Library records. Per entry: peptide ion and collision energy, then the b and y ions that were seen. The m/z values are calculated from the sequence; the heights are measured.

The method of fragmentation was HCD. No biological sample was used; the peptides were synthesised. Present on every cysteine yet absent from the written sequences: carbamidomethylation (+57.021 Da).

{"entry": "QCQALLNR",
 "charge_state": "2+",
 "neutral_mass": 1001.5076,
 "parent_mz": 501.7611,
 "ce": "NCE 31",
 "mz": [175.12, 289.10, 289.16, 357.72, 402.25, 417.16, 437.73, 488.19, 515.33, 586.37, 714.43, 828.40, 874.46],
 "I": [210, 240, 430, 20, 859, 40, 50, 20, 809, 999, 959, 20, 180],
 "assignment": ["y1", "b2", "y2", "y6++", "y3", "b3", "y7++", "b4", "y4", "y5", "y6", "b7", "y7"]}

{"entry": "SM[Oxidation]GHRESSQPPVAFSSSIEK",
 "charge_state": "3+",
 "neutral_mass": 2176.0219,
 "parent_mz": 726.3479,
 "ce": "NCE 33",
 "mz": [147.11, 235.07, 276.16, 357.65, 389.24, 401.17, 444.69, 476.27, 508.71, 532.78, 557.24, 563.30, 581.31, 585.26, 605.77, 650.34, 655.30, 690.82, 764.35, 797.40, 801.33, 868.44, 888.36, 967.51, 971.98, 1016.42, 1064.56, 1161.61],
 "I": [90, 30, 80, 10, 20, 60, 70, 40, 420, 150, 160, 70, 999, 10, 50, 130, 60, 60, 30, 190, 10, 350, 90, 150, 40, 609, 430, 260],
 "assignment": ["y1", "b2", "y2", "b6++", "y3", "b7++", "b8++", "y4", "b9++", "y10++", "b10++", "y5", "y11++", "b5", "b11++", "y6", "b12++", "b13++", "b14++", "y7", "b7", "y8", "b8", "y9", "y18++", "b9", "y10", "y11"]}

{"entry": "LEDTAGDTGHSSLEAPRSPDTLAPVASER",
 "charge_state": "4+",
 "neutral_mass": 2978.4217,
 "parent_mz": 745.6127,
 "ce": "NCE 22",
 "mz": [243.13, 329.68, 358.16, 365.20, 391.19, 459.21, 462.23, 530.25, 561.30, 586.25, 642.79, 658.35, 702.29, 707.31, 713.33, 726.37, 729.39, 742.83, 748.40, 751.02, 760.05, 774.70, 783.92, 798.39, 817.40, 841.08, 848.44, 874.76, 904.98, 913.11, 943.52, 948.49, 956.12, 992.01, 1018.96, 1069.49, 1089.05, 1126.03, 1161.55],
 "I": [410, 749, 100, 130, 40, 70, 80, 70, 50, 10, 20, 799, 20, 60, 100, 20, 100, 40, 60, 110, 70, 290, 50, 30, 320, 200, 50, 150, 20, 999, 10, 20, 160, 20, 20, 230, 10, 150, 350],
 "assignment": ["b2", "y6++", "b3", "y7++", "y3", "b4", "y4", "b5", "y5", "b12++", "b13++", "y6", "b7", "b14++", "b21+++", "y21+++", "y7", "b15++", "y14++", "b22+++", "y22+++", "b23+++", "y15++", "y23+++", "y24+++", "y25+++", "y16++", "y26+++", "y17++", "y27+++", "y9", "y18++", "y28+++", "y19++", "b20++", "b21++", "y21++", "b22++", "b23++"]}

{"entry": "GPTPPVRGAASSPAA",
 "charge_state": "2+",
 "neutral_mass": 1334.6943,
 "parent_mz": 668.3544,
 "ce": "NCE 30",
 "mz": [155.08, 161.09, 256.13, 258.14, 345.18, 496.27, 539.79, 540.79, 588.31, 623.83, 787.41, 833.46, 904.50, 983.53, 991.53, 1078.56, 1080.58, 1181.63],
 "I": [120, 30, 220, 999, 120, 150, 70, 729, 80, 100, 40, 30, 80, 150, 170, 739, 340, 80],
 "assignment": ["b2", "y2", "b3", "y3", "y4", "b11++", "b12++", "y12++", "b13++", "b14++", "y9", "b9", "b10", "y11", "b11", "b12", "y12", "y13"]}

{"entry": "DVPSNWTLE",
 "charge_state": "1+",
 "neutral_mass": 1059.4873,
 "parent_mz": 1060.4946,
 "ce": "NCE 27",
 "mz": [261.14, 362.19, 513.23, 548.27, 699.31, 800.36, 846.40, 913.44],
 "I": [50, 30, 50, 100, 390, 140, 999, 120],
 "assignment": ["y2", "y3", "b5", "y4", "b6", "b7", "y7", "b8"]}

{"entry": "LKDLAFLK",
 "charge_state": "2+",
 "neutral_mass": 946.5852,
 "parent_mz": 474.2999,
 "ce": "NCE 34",
 "mz": [147.11, 242.19, 260.20, 357.21, 407.27, 417.76, 470.30, 478.30, 541.33, 591.39, 688.40, 706.41, 801.49, 834.51],
 "I": [280, 120, 210, 100, 170, 270, 20, 160, 30, 210, 140, 999, 10, 290],
 "assignment": ["y1", "b2", "y2", "b3", "y3", "y7++", "b4", "y4", "b5", "y5", "b6", "y6", "b7", "y7"]}

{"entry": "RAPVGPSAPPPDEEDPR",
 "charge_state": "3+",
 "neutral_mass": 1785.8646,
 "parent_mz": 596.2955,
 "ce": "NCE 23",
 "mz": [272.17, 289.67, 333.19, 368.71, 417.24, 424.27, 465.76, 477.71, 481.29, 526.24, 561.76, 645.28, 665.37, 736.41, 758.36, 760.31, 833.46, 857.36, 954.42, 1051.47],
 "I": [639, 20, 40, 70, 110, 30, 50, 60, 60, 999, 20, 10, 70, 979, 20, 10, 30, 130, 250, 210],
 "assignment": ["y2", "b6++", "b7++", "b8++", "b9++", "b4", "b10++", "y8++", "b5", "y9++", "y10++", "y5", "b7", "b8", "b15++", "y6", "b9", "y7", "y8", "y9"]}

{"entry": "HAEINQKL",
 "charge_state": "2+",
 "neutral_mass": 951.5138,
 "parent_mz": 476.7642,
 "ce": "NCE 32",
 "mz": [132.10, 209.10, 226.12, 260.20, 283.14, 338.15, 347.17, 388.26, 411.22, 451.23, 502.30, 565.27, 615.38, 693.33, 744.43, 815.46, 821.43],
 "I": [50, 999, 10, 370, 90, 649, 20, 40, 40, 579, 70, 679, 50, 519, 110, 180, 30],
 "assignment": ["y1", "b2", "b4++", "y2", "b5++", "b3", "b6++", "y3", "b7++", "b4", "y4", "b5", "y5", "b6", "y6", "y7", "b7"]}

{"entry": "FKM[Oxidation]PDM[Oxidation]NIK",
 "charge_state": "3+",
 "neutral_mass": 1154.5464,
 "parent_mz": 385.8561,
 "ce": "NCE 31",
 "mz": [147.11, 212.11, 260.20, 276.17, 318.15, 318.65, 367.18, 374.24, 423.21, 504.75, 521.28, 635.29, 636.30, 733.35, 782.32, 880.39, 896.36],
 "I": [739, 110, 290, 629, 190, 20, 260, 320, 340, 430, 430, 120, 220, 999, 30, 110, 30],
 "assignment": ["y1", "b3++", "y2", "b2", "b5++", "y5++", "y6++", "y3", "b3", "y8++", "y4", "b5", "y5", "y6", "b6", "y7", "b7"]}

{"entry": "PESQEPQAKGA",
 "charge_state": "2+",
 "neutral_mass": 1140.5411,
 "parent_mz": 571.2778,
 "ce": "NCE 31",
 "mz": [147.08, 227.10, 275.17, 314.13, 346.21, 442.19, 474.27, 498.24, 526.75, 668.29, 700.36, 796.35, 828.42, 867.38, 915.45, 995.48, 1044.50],
 "I": [110, 989, 549, 300, 270, 300, 40, 50, 200, 50, 220, 230, 80, 430, 999, 40, 330],
 "assignment": ["y2", "b2", "y3", "b3", "y4", "b4", "y5", "b9++", "b10++", "b6", "y7", "b7", "y8", "b8", "y9", "b9", "y10"]}

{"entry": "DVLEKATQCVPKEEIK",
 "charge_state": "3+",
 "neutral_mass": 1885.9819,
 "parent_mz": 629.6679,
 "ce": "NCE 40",
 "mz": [147.11, 215.10, 260.20, 328.19, 372.22, 389.24, 457.23, 518.28, 523.25, 616.32, 646.38, 651.84, 656.36, 715.89, 743.43, 757.41, 780.41, 842.50, 885.47, 1002.53, 1231.64, 1302.67],
 "I": [524, 774, 375, 150, 150, 100, 75, 200, 25, 50, 150, 50, 100, 100, 999, 50, 50, 100, 75, 125, 50, 75],
 "assignment": ["y1", "b2", "y2", "b3", "y6++", "y3", "b4", "y4", "b9++", "y10++", "y5", "y11++", "b6", "y12++", "y6", "b7", "y13++", "y7", "b8", "y8", "y10", "y11"]}